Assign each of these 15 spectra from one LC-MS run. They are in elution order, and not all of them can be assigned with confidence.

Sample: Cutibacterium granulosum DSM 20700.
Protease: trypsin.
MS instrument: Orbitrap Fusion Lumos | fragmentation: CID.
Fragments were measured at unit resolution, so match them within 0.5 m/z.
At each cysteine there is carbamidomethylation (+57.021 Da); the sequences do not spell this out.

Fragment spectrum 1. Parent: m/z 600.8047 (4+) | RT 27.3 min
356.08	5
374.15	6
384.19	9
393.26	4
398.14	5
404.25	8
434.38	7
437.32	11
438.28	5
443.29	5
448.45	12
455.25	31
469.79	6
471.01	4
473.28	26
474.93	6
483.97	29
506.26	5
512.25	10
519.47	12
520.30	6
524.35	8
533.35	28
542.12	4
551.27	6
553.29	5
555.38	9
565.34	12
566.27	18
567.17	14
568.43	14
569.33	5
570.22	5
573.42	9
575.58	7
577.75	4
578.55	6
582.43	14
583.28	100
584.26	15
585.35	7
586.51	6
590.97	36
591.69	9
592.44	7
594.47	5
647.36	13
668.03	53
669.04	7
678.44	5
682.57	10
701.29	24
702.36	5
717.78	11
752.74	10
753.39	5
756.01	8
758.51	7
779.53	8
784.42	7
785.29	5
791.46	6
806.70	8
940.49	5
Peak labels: 404.25 (y4) | 448.45 (b7^2) | 483.97 (b8^2) | 519.47 (y5) | 533.35 (b9^2) | 647.36 (y6) | 668.03 (y13^2) | 701.29 (b5) | 702.36 (b5 13C) | 784.42 (y7) | 940.49 (y9)
Ranked matches: {"RHYEDGHAVPALLGVHQDATGR picked at isotope +1": "95%"}
Observed mass: 2399.190 Da (M+1 peak)

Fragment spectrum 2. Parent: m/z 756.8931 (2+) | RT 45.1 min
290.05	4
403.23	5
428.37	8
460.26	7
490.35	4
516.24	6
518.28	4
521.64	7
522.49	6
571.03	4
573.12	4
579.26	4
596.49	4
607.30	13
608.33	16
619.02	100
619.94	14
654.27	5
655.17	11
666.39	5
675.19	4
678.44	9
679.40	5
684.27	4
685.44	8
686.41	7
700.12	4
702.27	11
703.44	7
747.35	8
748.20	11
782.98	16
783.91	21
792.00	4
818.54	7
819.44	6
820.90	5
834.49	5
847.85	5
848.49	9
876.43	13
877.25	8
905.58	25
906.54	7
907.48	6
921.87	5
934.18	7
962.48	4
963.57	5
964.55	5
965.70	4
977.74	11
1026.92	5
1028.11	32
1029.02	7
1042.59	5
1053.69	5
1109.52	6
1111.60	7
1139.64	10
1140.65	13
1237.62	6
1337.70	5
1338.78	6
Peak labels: 290.05 (y2) | 403.23 (y3) | 460.26 (y4) | 579.26 (a6) | 607.30 (b6 or y5) | 619.02 (y12^2) | 678.44 (y6) | 679.40 (y6 13C) | 748.20 (prec-NH3^2) | 834.49 (b9) | 848.49 (y8) | 905.58 (y9 or b10) | 1042.59 (y10) | 1109.52 (b12) | 1139.64 (y11) | 1337.70 (b14)
Ranked matches: {"FGAPPHGGIAFGLDR picked at isotope +1": "99%"}
Observed mass: 1511.772 Da (M+1 peak)

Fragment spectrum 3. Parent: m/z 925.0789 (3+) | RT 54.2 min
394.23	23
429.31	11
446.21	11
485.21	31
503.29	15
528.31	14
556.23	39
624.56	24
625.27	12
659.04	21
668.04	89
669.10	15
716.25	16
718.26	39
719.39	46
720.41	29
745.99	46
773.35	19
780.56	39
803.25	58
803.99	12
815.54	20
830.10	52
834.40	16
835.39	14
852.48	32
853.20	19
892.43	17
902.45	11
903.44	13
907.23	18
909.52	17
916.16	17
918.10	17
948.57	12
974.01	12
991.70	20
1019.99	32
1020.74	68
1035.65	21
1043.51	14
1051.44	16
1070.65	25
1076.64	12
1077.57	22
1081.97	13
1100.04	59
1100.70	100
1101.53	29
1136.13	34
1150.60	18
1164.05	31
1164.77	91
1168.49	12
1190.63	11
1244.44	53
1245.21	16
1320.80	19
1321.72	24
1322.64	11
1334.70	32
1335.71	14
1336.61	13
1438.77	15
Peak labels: 446.21 (b4) | 485.21 (y4-H2O or b5-H2O) | 503.29 (y4 or b5) | 556.23 (b6-H2O) | 668.04 (y12^2) | 716.25 (b7-H2O) | 718.26 (y6) | 745.99 (y14^2) | 773.35 (b8-H2O) | 803.25 (y15^2) | 830.10 (y23^3) | 852.48 (y16^2) | 918.10 (y17^2) | 991.70 (y18^2) | 1019.99 (y19^2) | 1043.51 (y9) | 1051.44 (b10-H2O) | 1100.04 (y20^2) | 1164.05 (y22^2) | 1168.49 (b11) | 1244.44 (y23^2) | 1334.70 (y12) | 1335.71 (y12 13C) | 1438.77 (b14)
Ranked matches: {"EGVCGACGFMVNGVPHGPLDNTPACR picked at isotope +1": "95%"}
Observed mass: 2772.215 Da (M+1 peak)

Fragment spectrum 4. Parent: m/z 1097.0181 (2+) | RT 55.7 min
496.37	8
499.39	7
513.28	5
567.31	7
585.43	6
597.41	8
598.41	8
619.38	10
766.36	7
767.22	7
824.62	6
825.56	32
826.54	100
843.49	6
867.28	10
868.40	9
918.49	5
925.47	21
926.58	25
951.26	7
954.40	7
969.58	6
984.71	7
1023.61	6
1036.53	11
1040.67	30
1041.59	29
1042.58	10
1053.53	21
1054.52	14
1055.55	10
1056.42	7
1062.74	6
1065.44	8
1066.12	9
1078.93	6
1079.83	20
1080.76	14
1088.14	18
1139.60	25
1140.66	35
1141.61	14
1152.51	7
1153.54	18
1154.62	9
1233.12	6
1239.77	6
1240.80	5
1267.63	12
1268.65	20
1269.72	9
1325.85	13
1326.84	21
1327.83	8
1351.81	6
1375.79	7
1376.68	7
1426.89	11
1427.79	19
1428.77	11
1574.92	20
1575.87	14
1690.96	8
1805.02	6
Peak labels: 496.37 (y4) | 597.41 (y5) | 619.38 (b5) | 766.36 (b6) | 824.62 (y7) | 867.28 (b7) | 925.47 (y8) | 926.58 (a8) | 954.40 (b8) | 1023.61 (y9-NH3) | 1036.53 (b9-NH3) | 1040.67 (y9) | 1053.53 (b9) | 1054.52 (b9 13C) | 1139.60 (y10) | 1152.51 (b10) | 1267.63 (b11) | 1325.85 (y12) | 1351.81 (b12-NH3) | 1426.89 (y13)
Ranked matches: {"MKEDDFTSVVDTNLTGTYR picked at isotope +1": "80%", "MKEDDFTSVVDTN[Deamidated]LTGTYR": "15%"}
The 1 Da shift has two readings: isotope or deamidation.
Observed mass: 2192.022 Da (M+1 peak)

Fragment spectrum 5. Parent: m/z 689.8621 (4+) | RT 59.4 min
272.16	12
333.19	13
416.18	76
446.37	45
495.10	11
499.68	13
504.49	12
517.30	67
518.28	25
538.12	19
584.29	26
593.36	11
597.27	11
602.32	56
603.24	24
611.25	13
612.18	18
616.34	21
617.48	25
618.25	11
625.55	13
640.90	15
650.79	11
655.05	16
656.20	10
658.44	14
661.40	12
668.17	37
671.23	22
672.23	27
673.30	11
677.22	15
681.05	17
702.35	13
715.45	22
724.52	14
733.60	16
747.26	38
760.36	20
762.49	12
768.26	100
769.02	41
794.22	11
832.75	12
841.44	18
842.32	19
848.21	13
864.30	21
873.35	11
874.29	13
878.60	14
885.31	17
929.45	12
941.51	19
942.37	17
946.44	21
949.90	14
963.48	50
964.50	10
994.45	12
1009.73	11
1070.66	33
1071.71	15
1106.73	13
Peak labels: 333.19 (y3) | 446.37 (y4) | 517.30 (y5) | 518.28 (y5 13C) | 611.25 (b11^2) | 616.34 (y6) | 617.48 (y12^2) | 655.05 (b12^2) | 661.40 (b6 or y19^3) | 668.17 (y13^2) | 715.45 (y7) | 724.52 (y14^2) | 747.26 (b21^3) | 768.26 (y15^2) | 841.44 (y16^2) | 873.35 (b8) | 885.31 (y17^2) | 1070.66 (b20^2)
Ranked matches: {"SYGDHTIVNSFSLTVHPGQVVALTGR picked at isotope +1": "95%"}
Observed mass: 2755.419 Da (M+1 peak)

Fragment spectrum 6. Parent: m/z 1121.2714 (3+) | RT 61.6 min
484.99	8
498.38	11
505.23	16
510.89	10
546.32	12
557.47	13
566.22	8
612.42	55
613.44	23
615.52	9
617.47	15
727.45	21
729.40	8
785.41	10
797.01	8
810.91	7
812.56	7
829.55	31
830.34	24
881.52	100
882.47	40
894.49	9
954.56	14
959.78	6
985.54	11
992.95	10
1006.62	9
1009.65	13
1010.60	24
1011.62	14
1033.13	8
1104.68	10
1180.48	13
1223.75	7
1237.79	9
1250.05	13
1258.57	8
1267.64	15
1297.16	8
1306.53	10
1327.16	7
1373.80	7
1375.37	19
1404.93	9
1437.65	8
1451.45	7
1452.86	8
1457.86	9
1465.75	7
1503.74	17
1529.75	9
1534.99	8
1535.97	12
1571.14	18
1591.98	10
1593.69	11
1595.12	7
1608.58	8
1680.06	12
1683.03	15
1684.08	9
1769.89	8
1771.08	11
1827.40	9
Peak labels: 498.38 (y4) | 546.32 (b4) | 612.42 (y5) | 613.44 (y5 13C) | 617.47 (b5) | 727.45 (y6) | 785.41 (b15^2) | 812.56 (b7-NH3) | 829.55 (b7) | 881.52 (y8) | 882.47 (y8 13C) | 985.54 (b9) | 992.95 (b29^3) | 1009.65 (y9) | 1104.68 (y10-H2O) | 1237.79 (y11) | 1375.37 (b27^2) | 1534.99 (y14) | 1591.98 (y15) | 1683.03 (b16) | 1684.08 (b16 13C) | 1769.89 (b17) | 1771.08 (b17 13C)
Ranked matches: {"RYIIAPDGVSQGQAILSGPEADIKPGN[Deamidated]NLPLR picked at isotope +1": "80%", "something else": "20%"}
Observed mass: 3360.792 Da (M+1 peak)

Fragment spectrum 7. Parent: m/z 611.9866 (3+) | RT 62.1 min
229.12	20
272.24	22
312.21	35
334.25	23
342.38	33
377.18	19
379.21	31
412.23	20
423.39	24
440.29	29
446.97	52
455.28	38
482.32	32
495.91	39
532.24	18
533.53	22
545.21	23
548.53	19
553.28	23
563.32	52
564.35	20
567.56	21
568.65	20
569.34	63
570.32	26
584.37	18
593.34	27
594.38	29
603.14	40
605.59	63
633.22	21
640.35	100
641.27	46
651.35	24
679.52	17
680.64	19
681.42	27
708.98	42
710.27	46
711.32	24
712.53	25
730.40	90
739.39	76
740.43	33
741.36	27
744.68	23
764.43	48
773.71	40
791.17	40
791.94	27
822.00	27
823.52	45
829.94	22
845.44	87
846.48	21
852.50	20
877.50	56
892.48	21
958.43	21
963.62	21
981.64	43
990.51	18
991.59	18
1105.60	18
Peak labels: 312.21 (y2) | 334.25 (b3-H2O) | 412.23 (b7^2) | 440.29 (y3) | 482.32 (b9-H2O^2) | 569.34 (y4) | 570.32 (y4 13C) | 605.59 (prec-H2O^3) | 640.35 (y5) | 641.27 (y5 13C) | 710.27 (b6) | 711.32 (b6 13C) | 739.39 (y6) | 740.43 (y6 13C) | 791.17 (y14^2) | 823.52 (b7) | 829.94 (b15^2) | 852.50 (y7) | 892.48 (b8-H2O) | 981.64 (b9) | 1105.60 (y10-H2O)
Ranked matches: {"HDVTAWLSAIVAEQHR picked at isotope +1": "99%"}
Observed mass: 1832.938 Da (M+1 peak)

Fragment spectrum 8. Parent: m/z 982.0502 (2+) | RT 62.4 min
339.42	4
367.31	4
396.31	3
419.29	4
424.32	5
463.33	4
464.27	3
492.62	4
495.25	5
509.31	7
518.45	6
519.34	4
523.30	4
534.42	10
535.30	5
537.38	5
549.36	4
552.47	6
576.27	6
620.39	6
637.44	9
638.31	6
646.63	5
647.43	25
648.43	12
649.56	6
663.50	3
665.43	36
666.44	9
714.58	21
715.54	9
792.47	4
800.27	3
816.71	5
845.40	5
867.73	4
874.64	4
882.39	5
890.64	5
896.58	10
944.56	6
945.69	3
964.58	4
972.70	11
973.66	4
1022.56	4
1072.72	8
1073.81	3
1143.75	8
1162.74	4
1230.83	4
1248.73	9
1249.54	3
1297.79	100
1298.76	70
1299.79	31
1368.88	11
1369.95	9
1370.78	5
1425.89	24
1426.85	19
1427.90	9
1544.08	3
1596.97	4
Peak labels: 339.42 (a4) | 367.31 (b4) | 396.31 (a5) | 419.29 (y3) | 424.32 (b5) | 518.45 (y4) | 537.38 (b6) | 637.44 (a8) | 647.43 (b8-H2O) | 648.43 (b8-H2O 13C) | 665.43 (b8) | 666.44 (b8 13C) | 714.58 (y6) | 715.54 (y6 13C) | 890.64 (b11) | 896.58 (y18^2) | 944.56 (y8) | 945.69 (y8 13C) | 972.70 (prec-H2O^2) | 1072.72 (y9) | 1073.81 (y9 13C) | 1143.75 (y10) | 1230.83 (b14-H2O) | 1248.73 (b14) | 1249.54 (b14 13C) | 1297.79 (y12) | 1298.76 (y12 13C) | 1368.88 (y13) | 1369.95 (y13 13C) | 1425.89 (y14) | 1544.08 (b17)
Ranked matches: {"IGPVGLGAPGAQTEPVVLMR picked at isotope +1": "99%"}
Observed mass: 1962.086 Da (M+1 peak)

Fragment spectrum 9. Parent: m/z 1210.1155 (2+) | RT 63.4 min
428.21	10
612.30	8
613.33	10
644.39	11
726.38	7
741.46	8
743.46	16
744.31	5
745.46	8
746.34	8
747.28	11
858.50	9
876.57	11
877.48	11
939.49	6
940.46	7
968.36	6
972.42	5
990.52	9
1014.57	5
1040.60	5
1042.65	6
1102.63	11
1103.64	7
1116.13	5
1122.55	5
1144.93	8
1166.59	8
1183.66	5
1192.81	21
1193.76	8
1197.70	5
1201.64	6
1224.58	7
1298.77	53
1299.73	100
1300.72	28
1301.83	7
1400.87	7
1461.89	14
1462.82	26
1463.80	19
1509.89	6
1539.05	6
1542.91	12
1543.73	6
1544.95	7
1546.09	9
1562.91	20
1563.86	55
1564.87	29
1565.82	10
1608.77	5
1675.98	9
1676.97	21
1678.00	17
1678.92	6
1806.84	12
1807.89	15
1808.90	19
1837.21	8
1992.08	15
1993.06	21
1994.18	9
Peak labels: 428.21 (b4 or y4) | 612.30 (b6) | 726.38 (b7-NH3) | 743.46 (b7) | 744.31 (b7 13C) | 858.50 (y8-H2O) | 876.57 (y8) | 939.49 (b9-H2O) | 940.46 (b9-NH3) | 1102.63 (b10-H2O) | 1183.66 (y11-H2O) | 1201.64 (y11) | 1298.77 (y12) | 1461.89 (y13) | 1542.91 (b14) | 1543.73 (b14 13C) | 1544.95 (y14-H2O) | 1562.91 (y14) | 1675.98 (y15) | 1806.84 (y16) | 1807.89 (y16 13C)
Ranked matches: {"DQLAAIMITYPSTHGVYEPGVR picked at isotope +1": "90%"}
Observed mass: 2418.216 Da (M+1 peak)

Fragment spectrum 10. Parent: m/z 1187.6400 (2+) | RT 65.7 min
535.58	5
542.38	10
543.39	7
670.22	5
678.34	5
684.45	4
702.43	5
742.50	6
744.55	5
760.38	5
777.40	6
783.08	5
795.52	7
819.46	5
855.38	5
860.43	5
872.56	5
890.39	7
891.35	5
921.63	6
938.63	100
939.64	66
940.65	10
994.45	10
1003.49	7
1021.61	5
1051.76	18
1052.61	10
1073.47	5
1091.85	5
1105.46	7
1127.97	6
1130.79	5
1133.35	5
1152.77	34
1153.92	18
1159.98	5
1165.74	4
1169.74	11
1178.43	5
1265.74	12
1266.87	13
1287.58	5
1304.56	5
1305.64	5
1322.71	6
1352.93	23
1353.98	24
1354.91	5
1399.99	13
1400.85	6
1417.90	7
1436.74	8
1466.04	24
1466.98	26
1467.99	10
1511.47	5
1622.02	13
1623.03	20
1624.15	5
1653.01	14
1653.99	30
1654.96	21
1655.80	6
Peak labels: 542.38 (y5) | 742.50 (y7) | 783.08 (y15^2) | 890.39 (b9-H2O) | 921.63 (y9-NH3) | 938.63 (y9) | 939.64 (y9 13C) | 994.45 (y19^2) | 1003.49 (b10-H2O) | 1021.61 (b10) | 1051.76 (y10) | 1052.61 (y10 13C) | 1130.79 (y22^2) | 1152.77 (y11) | 1153.92 (y11 13C) | 1265.74 (y12) | 1322.71 (b13) | 1352.93 (y13) | 1353.98 (y13 13C) | 1417.90 (b14-H2O) | 1466.04 (y14) | 1466.98 (y14 13C) | 1622.02 (y16)
Ranked matches: {"ISADYSDGVLSLTIPVAEAAKPR picked at isotope +1": "99%"}
Observed mass: 2373.265 Da (M+1 peak)

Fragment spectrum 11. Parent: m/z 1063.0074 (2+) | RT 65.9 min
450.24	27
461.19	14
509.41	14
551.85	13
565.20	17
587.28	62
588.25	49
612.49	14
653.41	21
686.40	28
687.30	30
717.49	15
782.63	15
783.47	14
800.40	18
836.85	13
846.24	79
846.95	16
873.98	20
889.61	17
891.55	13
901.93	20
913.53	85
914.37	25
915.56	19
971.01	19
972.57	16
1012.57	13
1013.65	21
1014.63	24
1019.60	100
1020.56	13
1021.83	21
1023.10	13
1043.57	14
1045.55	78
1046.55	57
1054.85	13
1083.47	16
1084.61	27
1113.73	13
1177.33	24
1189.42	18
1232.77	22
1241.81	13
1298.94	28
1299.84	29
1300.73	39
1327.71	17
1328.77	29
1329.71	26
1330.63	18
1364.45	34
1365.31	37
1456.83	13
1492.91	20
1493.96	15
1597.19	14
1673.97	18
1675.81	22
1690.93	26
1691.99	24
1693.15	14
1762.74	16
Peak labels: 450.24 (y4) | 587.28 (y5) | 686.40 (y6) | 846.24 (y15^2) | 913.53 (y8) | 914.37 (y8 13C) | 1012.57 (y9) | 1019.60 (y18^2) | 1083.47 (y10) | 1329.71 (y12) | 1330.63 (y12 13C) | 1675.81 (b15) | 1690.93 (y15) | 1691.99 (y15 13C) | 1762.74 (b16)
Ranked matches: {"SAFEPTYN[Deamidated]MAVNLVHSMGR": "60%", "SAFEPTYNMAVN[Deamidated]LVHSMGR": "10%", "something else": "30%"}
Observed mass: 2124.000 Da

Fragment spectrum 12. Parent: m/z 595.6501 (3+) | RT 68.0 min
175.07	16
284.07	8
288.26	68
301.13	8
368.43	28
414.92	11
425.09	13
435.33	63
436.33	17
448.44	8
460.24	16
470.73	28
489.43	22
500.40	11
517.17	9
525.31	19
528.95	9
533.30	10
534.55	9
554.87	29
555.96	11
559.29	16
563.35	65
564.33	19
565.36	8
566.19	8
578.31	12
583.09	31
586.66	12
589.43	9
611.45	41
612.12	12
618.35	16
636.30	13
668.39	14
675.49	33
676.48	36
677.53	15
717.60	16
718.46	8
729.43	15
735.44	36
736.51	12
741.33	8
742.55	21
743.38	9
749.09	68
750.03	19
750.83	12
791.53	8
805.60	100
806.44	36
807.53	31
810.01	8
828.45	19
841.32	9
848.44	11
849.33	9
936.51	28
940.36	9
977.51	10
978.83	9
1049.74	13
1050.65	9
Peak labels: 175.07 (y1) | 288.26 (y2) | 368.43 (b8^2) | 425.09 (b9^2) | 435.33 (y3) | 436.33 (y3 13C) | 489.43 (b10^2) | 525.31 (y8^2) | 554.87 (b11^2) | 563.35 (y4) | 564.33 (y4 13C) | 589.43 (prec-H2O^3) | 611.45 (b12^2) | 618.35 (b7-H2O) | 636.30 (b7) | 675.49 (b13^2) | 676.48 (y5) | 677.53 (y5 13C) | 735.44 (b8) | 736.51 (b8 13C) | 749.09 (b14^2) | 805.60 (b15^2) | 807.53 (y6) | 848.44 (b9) | 936.51 (y7) | 977.51 (b10) | 1049.74 (y8) | 1050.65 (y8 13C)
Ranked matches: {"HGGANQAVIEMLQFIR picked at isotope +1": "99%"}
Observed mass: 1783.928 Da (M+1 peak)

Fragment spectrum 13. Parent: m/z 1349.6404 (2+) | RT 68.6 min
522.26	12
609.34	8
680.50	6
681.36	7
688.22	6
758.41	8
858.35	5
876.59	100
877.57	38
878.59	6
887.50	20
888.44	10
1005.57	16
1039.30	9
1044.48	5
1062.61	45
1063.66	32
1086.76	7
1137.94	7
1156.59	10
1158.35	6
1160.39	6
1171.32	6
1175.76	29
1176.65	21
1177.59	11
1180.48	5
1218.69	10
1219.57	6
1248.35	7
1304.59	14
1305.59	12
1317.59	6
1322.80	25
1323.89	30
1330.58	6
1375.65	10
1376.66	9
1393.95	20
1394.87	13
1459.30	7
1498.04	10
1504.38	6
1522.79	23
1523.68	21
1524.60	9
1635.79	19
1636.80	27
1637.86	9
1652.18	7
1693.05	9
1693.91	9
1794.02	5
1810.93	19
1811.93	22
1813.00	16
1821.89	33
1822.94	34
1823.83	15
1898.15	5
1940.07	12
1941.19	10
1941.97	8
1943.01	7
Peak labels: 522.26 (y4 or a5) | 609.34 (y5) | 680.50 (y6) | 758.41 (b7) | 876.59 (y8) | 877.57 (y8 13C) | 887.50 (b8) | 888.44 (b8 13C) | 1005.57 (y9) | 1039.30 (y18^2) | 1062.61 (y10) | 1063.66 (y10 13C) | 1175.76 (y11) | 1248.35 (y22-H2O^2) | 1304.59 (b11) | 1305.59 (b11 13C) | 1322.80 (y12) | 1375.65 (b12) | 1376.66 (b12 13C) | 1393.95 (y13) | 1394.87 (y13 13C) | 1522.79 (b13) | 1523.68 (b13 13C) | 1635.79 (b14) | 1794.02 (y16-NH3) | 1810.93 (y16) | 1811.93 (y16 13C) | 1821.89 (b16) | 1822.94 (b16 13C) | 1940.07 (y17) | 1941.19 (y17 13C)
Ranked matches: {"ALSDYAHECEQAFLGEPVASFVTR picked at isotope +1": "80%", "ALSDYAHECEQ[Deamidated]AFLGEPVASFVTR": "15%"}
The 1 Da shift has two readings: isotope or deamidation.
Observed mass: 2697.266 Da (M+1 peak)

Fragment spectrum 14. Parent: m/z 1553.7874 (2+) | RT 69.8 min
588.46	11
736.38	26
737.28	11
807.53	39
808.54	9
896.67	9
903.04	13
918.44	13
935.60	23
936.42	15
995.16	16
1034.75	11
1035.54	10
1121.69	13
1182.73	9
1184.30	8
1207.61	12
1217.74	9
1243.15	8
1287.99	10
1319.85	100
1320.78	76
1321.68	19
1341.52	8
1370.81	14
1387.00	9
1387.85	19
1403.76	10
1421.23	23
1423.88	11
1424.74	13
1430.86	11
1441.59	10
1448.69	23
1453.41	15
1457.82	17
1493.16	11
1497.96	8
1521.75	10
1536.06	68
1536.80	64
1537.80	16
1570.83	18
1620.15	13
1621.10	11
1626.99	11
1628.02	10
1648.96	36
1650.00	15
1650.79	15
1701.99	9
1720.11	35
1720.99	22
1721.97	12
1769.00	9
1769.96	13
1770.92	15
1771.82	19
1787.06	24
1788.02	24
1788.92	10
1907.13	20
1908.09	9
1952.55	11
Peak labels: 736.38 (y6) | 737.28 (y6 13C) | 807.53 (y7) | 808.54 (y7 13C) | 935.60 (y8) | 936.42 (y8 13C) | 1034.75 (y9) | 1121.69 (y10) | 1182.73 (b11-H2O) | 1319.85 (y12) | 1320.78 (y12 13C) | 1387.00 (b12) | 1430.86 (y13-H2O) | 1448.69 (y13) | 1457.82 (b13) | 1536.06 (y14) | 1570.83 (b14) | 1648.96 (y15) | 1650.00 (y15 13C) | 1701.99 (y16-H2O) | 1720.11 (y16) | 1720.99 (y16 13C) | 1769.00 (b16-H2O) | 1769.96 (b16-NH3) | 1770.92 (b16-NH3 13C) | 1787.06 (b16) | 1788.02 (b16 13C)
Ranked matches: {"APVVFCAVNNQWAISEPTSVQAPTSLYR picked at isotope +1": "90%"}
Observed mass: 3105.560 Da (M+1 peak)

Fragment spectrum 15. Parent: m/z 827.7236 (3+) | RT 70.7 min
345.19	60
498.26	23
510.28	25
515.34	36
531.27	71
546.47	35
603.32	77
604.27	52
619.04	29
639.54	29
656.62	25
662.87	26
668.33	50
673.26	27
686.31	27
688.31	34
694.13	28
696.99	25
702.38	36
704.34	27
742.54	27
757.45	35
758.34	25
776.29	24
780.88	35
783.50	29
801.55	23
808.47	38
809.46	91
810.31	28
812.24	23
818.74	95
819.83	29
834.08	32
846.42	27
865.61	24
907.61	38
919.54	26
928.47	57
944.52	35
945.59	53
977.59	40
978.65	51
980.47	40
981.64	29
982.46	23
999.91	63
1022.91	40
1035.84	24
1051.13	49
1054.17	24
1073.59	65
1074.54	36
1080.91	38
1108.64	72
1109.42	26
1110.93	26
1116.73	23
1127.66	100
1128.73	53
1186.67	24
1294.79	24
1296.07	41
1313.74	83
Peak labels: 345.19 (y3) | 531.27 (y5) | 546.47 (b4) | 668.33 (y6) | 704.34 (b11^2) | 846.42 (b7) | 944.52 (y8) | 977.59 (b8) | 1073.59 (y9) | 1074.54 (y9 13C) | 1108.64 (b9) | 1186.67 (y10) | 1294.79 (b10)
Ranked matches: {"EFIRDNAMMWLEEFHADGLR picked at isotope +1": "99%"}
Observed mass: 2480.149 Da (M+1 peak)